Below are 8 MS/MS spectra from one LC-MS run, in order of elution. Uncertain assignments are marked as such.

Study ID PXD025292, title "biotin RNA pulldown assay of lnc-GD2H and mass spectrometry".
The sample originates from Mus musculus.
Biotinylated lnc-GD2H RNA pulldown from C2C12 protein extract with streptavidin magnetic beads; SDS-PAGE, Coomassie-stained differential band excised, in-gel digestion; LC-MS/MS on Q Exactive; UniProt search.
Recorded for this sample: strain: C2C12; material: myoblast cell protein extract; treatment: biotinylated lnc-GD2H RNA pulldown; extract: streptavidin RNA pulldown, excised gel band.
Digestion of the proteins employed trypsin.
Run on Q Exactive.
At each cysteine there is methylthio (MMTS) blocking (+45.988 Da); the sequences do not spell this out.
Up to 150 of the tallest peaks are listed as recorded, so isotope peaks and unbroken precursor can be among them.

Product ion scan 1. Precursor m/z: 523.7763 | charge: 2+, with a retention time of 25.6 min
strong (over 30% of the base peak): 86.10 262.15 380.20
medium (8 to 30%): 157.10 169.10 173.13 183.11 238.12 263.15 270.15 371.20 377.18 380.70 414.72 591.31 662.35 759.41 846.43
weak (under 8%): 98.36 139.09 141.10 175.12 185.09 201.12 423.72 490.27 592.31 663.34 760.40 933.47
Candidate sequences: no reliable match

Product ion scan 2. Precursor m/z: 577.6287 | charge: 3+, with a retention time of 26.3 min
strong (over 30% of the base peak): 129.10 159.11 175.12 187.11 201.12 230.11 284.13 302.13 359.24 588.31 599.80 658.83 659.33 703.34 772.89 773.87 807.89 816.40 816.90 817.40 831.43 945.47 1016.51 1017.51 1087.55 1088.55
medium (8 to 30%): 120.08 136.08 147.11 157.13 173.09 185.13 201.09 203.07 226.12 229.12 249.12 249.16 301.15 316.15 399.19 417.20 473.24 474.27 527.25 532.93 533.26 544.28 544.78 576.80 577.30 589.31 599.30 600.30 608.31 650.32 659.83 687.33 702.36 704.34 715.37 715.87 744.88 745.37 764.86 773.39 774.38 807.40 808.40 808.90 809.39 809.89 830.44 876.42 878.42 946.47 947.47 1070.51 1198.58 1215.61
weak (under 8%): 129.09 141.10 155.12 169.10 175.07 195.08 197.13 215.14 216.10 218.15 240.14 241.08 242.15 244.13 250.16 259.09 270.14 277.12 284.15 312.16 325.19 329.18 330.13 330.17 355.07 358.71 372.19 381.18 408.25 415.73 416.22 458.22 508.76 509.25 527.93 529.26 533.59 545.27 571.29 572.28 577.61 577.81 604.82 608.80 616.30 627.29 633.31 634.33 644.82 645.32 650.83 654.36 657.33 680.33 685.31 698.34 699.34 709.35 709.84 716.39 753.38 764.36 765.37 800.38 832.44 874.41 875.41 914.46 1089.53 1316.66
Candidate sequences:
* VSDIQKHQETICKR (fairly confident, 85%)
Calculated monoisotopic mass: 1729.8604 Da; Mass error: +2.3 ppm; Cleavages seen: 5 of 13; Residues the ladder does not order: Q5-K13
Fragment assignments: a2 159.11 | b2-H2O 169.10 | y1 175.12 | b2 187.11 | b3-H2O 284.13 | b3 302.13 | internal SDI 316.15 | y10-NH3 2+ 650.32 | y10 2+ 658.83 | y10 2+ 13C 659.33 | y10 2+ 13C2 659.83 | y11 2+ 715.37 | y11 2+ 13C 715.87 | y12 2+ 772.89 | y12 2+ 13C 773.39 | y13-H2O 2+ 807.40 | y13-NH3 2+ 807.89 | y13-NH3 2+ 13C 808.40 | y13-NH3 2+ 13C2 808.90 | y13 2+ 816.40 | y13 2+ 13C 816.90 | y13 2+ 13C2 817.40 | y10 1316.66

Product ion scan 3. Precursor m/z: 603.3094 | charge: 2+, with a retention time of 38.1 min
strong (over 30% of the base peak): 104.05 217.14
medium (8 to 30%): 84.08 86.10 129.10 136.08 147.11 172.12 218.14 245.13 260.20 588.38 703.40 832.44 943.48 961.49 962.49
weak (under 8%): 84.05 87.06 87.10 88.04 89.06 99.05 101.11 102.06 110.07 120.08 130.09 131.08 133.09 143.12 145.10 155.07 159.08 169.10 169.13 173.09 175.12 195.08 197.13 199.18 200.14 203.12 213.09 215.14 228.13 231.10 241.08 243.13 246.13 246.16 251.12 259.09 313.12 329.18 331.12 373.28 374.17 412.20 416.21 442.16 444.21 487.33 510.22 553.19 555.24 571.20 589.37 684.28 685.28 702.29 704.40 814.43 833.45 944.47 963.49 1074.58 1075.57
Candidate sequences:
* MIEDLQSELK (leaning, 75%)
Fragment assignments: E-H2O immonium 84.05 | K-NH3 immonium 84.08 | L/I immonium 86.10 | L/I immonium 13C 87.10 | D immonium 88.04 | K immonium 101.11 | E immonium 102.06 | M immonium 104.05 | y1-H2O 129.10 | y1-NH3 130.09 | y1 147.11 | internal IE-CO 215.14 | a2 217.14 | a2 13C 218.14 | internal IE 243.13 | b2 245.13 | b2 13C 246.13 | y2 260.20 | internal LQS 329.18 | b3 374.17 | internal DLQS 444.21 | y7-H2O 814.43 | y7 832.44 | y7 13C 833.45 | y8-H2O 943.48 | y8 961.49 | y8 13C 962.49 | y8 13C2 963.49 | y9 1074.58 | y9 13C 1075.57

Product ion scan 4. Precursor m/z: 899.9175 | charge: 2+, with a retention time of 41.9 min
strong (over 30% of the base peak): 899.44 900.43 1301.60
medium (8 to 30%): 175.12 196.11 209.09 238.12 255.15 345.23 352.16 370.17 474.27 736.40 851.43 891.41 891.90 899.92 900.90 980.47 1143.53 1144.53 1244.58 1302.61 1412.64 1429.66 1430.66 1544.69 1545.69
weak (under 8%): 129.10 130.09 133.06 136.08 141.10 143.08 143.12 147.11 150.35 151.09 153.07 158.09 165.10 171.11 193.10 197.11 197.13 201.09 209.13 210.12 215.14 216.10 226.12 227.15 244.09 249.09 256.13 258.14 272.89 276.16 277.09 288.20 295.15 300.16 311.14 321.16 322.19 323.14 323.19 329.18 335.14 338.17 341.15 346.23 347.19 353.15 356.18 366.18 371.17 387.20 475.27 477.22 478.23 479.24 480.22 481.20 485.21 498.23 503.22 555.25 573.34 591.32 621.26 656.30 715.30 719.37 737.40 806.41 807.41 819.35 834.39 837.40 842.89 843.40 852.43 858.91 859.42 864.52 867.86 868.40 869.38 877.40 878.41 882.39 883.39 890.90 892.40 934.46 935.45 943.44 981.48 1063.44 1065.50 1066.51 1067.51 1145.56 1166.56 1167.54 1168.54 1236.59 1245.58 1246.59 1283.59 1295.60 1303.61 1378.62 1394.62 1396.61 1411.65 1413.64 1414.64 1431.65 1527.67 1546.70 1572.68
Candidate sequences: unknown

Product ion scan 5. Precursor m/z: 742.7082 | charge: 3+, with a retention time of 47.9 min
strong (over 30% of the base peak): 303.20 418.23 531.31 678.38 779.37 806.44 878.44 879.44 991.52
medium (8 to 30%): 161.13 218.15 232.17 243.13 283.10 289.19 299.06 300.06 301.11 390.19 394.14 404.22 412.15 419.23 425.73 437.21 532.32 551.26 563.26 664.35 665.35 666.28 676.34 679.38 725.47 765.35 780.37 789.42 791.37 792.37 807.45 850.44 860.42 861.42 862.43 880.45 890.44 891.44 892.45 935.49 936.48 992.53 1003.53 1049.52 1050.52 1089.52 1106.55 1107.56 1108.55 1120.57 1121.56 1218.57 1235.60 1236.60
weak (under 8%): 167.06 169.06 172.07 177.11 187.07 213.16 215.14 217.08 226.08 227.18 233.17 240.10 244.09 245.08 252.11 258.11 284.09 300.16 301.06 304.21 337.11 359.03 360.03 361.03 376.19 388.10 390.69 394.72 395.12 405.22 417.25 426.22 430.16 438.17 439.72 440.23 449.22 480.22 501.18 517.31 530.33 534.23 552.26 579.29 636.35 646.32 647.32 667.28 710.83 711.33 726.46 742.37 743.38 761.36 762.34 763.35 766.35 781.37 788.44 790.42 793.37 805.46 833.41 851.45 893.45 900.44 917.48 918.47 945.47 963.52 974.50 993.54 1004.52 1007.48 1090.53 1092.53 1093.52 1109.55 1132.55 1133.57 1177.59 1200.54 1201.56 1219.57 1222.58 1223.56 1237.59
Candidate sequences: no reliable match

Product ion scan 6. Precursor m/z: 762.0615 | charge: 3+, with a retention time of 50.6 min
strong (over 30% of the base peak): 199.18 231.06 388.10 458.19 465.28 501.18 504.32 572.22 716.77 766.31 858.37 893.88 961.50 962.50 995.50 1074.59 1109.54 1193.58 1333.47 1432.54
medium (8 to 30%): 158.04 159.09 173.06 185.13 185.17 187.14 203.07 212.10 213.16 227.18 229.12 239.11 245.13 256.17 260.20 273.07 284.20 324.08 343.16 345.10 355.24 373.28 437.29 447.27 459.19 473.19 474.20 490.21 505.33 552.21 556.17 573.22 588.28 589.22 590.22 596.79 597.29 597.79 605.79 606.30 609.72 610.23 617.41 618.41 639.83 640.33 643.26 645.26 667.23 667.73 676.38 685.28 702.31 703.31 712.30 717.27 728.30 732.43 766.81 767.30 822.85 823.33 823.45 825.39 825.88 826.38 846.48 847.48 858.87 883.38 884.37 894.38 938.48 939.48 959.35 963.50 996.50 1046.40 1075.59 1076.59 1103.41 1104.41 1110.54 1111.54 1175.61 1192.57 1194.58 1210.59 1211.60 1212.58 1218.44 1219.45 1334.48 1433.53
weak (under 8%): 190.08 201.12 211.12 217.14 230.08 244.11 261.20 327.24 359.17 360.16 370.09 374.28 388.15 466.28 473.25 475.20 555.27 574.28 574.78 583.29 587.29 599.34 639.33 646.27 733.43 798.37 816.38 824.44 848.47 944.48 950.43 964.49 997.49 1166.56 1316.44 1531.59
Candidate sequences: not identified

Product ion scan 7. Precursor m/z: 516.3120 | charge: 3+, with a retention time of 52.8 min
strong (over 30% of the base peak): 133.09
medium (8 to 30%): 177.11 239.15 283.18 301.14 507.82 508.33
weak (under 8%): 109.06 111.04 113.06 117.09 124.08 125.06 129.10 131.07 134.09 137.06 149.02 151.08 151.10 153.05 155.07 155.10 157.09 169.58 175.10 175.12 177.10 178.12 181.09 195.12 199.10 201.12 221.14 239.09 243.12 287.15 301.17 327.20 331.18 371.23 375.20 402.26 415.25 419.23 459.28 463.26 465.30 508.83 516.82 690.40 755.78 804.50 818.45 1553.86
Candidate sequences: none found

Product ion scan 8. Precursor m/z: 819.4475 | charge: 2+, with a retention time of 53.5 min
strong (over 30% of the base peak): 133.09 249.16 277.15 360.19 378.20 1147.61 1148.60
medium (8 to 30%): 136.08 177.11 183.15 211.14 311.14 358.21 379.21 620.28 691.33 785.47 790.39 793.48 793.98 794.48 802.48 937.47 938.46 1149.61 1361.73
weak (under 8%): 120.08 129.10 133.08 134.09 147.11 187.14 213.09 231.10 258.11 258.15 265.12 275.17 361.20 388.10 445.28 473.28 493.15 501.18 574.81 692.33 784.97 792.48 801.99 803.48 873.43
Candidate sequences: no peptide assigned